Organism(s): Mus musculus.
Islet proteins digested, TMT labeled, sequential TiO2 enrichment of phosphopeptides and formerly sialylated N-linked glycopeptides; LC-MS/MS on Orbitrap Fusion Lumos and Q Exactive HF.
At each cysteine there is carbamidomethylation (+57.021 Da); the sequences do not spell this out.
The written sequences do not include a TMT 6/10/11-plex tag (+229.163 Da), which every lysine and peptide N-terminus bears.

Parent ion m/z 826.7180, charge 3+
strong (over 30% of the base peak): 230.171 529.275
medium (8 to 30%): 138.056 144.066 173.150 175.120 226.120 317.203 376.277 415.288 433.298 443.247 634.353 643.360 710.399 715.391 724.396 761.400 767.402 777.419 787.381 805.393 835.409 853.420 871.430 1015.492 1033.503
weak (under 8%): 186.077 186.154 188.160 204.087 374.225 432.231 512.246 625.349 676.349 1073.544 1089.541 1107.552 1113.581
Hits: none found
Measured neutral mass: 2477.132 Da